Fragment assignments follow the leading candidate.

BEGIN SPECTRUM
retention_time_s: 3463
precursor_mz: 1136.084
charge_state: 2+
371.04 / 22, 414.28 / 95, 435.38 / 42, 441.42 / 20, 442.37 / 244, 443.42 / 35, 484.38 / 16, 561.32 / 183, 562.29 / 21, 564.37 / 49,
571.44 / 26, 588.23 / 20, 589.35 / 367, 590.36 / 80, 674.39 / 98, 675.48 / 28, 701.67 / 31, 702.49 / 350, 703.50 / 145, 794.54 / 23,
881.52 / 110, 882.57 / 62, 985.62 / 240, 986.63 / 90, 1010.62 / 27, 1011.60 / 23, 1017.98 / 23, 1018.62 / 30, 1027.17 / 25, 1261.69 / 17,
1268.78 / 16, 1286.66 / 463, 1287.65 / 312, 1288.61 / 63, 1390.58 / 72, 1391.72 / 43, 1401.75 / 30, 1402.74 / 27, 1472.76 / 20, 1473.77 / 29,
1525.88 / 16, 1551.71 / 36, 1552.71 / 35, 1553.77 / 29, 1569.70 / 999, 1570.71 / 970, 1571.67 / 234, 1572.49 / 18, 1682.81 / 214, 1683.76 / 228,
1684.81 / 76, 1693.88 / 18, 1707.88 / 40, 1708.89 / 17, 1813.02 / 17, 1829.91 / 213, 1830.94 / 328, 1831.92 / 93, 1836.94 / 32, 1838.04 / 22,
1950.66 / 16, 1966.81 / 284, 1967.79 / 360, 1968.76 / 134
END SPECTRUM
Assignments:
414.28 a1
435.38 y3
442.37 b1
443.42 b1 13C
561.32 a2
564.37 y4
571.44 b2-H2O
589.35 b2
590.36 b2 13C
674.39 a3
702.49 b3
703.50 b3 13C
794.54 y6
881.52 y7
882.57 y7 13C
985.62 b6
986.63 b6 13C
1010.62 y8
1261.69 b8
1286.66 y10
1287.65 y10 13C
1401.75 y11
1402.74 y11 13C
1472.76 y12
1551.71 y13-H2O
1569.70 y13
1570.71 y13 13C
1682.81 y14
1683.76 y14 13C
1707.88 b12
1708.89 b12 13C
1829.91 y15
1836.94 b13
1838.04 b13 13C
ID: (+304.21)-HFIPADYLESTEEFIR [secure, 99%]
Molecular formula: C98[13C]7H155N24[15N]O31
Monoisotopic mass: 2270.1526 Da
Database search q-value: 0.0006
Neutral mass: 2270.153 Da

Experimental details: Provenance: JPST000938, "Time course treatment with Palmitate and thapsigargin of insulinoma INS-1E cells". This sample is of Rattus rattus origin. Sample conditions: material: INS-1E insulinoma cells; strain: INS-1E. Peptides were generated by digestion with trypsin. Which instrument and fragmentation? LTQ Orbitrap Velos and CID. MS2 resolution: low (0.5 m/z tolerance).